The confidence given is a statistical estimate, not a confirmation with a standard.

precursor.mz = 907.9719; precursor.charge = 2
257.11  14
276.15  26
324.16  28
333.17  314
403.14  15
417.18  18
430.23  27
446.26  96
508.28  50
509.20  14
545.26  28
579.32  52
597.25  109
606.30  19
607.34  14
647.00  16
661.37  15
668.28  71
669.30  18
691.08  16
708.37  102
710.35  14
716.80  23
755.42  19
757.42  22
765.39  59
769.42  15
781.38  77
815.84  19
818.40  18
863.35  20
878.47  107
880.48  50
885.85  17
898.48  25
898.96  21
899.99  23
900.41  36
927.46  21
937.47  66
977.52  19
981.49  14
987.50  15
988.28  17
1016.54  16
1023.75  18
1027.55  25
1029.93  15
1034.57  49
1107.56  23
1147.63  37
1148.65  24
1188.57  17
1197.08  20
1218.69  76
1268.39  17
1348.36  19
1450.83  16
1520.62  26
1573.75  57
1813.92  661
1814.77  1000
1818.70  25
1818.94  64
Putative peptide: VSHALAEGLGVIAC(triox)IGEK [fairly confident]
Elemental formula: C77H131N21O27S | Theoretical neutral mass: 1813.9244 Da | Mass error: +2.7 ppm | Explained intensity: 35% | Organism: Mus musculus | Precursor neutral mass: 1813.929 Da
Fragment annotation: 276.15 y2; 324.16 b3; 333.17 y3; 446.26 y4; 508.28 b5; 579.32 b6; 597.25 y5; 668.28 y6; 708.37 b7; 765.39 b8; 781.38 y7; 878.47 b9; 898.96 precursor-H2O++; 937.47 y9; 1016.54 b11-H2O; 1034.57 b11; 1107.56 y11; 1147.63 b12; 1218.69 b13

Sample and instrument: Taxonomy: Mus musculus. Conditions of this sample: material: sperm from caudal epididymis; time: 8 weeks old; multiplexed genotypes: Tmem232 knockout and wild type. Proteins were digested with trypsin. Mass spectrometer used: timsTOF Pro. The software merged each recognised isotope cluster into one peak at charge 1.